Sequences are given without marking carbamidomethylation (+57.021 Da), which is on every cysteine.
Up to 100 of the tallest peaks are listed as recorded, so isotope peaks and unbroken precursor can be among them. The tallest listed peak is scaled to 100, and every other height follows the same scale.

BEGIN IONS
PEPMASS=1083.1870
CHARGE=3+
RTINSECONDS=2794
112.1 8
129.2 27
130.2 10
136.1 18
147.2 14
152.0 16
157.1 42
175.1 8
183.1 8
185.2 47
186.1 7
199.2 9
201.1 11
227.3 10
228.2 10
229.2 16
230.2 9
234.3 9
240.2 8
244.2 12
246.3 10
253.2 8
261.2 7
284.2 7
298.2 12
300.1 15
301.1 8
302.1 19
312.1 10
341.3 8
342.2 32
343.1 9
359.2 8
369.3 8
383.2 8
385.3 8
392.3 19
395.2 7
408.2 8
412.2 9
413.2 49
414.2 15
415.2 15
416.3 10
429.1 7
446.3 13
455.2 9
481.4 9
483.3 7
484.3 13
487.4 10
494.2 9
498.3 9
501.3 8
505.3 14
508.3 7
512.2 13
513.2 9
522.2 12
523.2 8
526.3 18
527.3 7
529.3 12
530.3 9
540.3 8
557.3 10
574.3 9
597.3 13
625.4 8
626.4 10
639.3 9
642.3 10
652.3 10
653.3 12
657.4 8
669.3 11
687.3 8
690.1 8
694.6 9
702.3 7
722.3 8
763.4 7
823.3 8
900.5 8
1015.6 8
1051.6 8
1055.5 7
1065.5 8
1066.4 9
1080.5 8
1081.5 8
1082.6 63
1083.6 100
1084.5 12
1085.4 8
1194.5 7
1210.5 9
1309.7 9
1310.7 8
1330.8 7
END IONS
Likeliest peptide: ALLDILADEKENGPEDTTQDDDM[Oxidation]KQSIVK
Posterior probability: 99%
Mods: oxidation on M23
Elemental formula: C135H223N35O55S
Explained intensity: 28%
Bond coverage: 12 of 28
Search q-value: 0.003
Source protein: RNA polymerase sigma factor RpoS (rpoS, P13445)
Residues: 233-261
Species: Escherichia coli
Precursor neutral mass: 3246.539 Da
Order taken from the database: A1-L2, A7-Q19, D20-M23
Annotated peaks:
y1+ 147.2
a2+ 157.1
b2+ 185.2
y2-NH3+ 229.2
y2+ 246.3
b3+ 298.2
y3-H2O+ 341.3
y3-NH3+ 342.2
y3+ 359.2
b4-H2O+ 395.2
b4+ 413.2
b4+ isotope 414.2
y4+ 446.3
a5+ 498.3
b5-H2O+ 508.3
b5+ 526.3
b5+ isotope 527.3
y5-NH3+ 557.3
y5+ 574.3
b6+ 639.3
y6+ 702.3
y10+ 1194.5

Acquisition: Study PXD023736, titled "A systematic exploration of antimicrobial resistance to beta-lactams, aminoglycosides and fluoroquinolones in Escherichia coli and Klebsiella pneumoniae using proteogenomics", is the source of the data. The sample analysed here came from Escherichia coli. Enzyme used for proteolysis: trypsin. The fragmentation method was HCD, and the measurements were made on Orbitrap Fusion Lumos. MS2 resolution: low (0.5 m/z tolerance).